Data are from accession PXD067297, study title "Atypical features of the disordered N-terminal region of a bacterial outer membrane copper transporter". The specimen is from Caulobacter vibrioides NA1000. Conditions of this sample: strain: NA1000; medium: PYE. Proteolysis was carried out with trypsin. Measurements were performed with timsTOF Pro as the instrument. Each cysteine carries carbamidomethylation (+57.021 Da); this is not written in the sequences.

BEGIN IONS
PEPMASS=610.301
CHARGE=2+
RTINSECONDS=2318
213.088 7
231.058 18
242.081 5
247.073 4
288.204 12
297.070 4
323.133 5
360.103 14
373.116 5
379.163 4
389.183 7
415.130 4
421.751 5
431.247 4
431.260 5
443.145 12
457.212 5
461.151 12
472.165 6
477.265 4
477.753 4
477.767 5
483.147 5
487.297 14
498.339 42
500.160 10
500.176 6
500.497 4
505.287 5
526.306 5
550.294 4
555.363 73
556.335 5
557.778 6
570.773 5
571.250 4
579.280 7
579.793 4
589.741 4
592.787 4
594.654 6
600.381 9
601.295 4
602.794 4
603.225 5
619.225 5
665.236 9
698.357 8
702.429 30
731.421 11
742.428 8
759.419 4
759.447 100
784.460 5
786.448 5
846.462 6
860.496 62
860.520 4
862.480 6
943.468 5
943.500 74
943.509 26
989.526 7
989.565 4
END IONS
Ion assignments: 288.204 -> y2 +LR; 498.339 -> y4 +PI; 555.363 -> y5 +G; 702.429 -> y6 +F; 759.447 -> y7 +G; 860.496 -> y8 +T; 989.526 -> y9 +E; 231.058 -> b2 +DD; 360.103 -> b3 +E; 461.151 -> b4 +T; 665.236 -> b6 +GF; 742.428 -> y7-NH3; 421.751 -> y8-H2O(2+); 443.145 -> b4-H2O; 500.160 -> b5-H2O; 601.295 -> precursor-H2O(2+)
Interpretation: DDETGFGPILR
Certainty: 99%
PTMs: none
Measured neutral mass: 1218.587 Da
Order taken from the database: P8-I9, L10-R11
Probably mixed in: FQPDMLQIAR (2+, m/z 609.82): 487.297 -> y4; 600.381 -> y5; 731.421 -> y6; 943.500 -> y8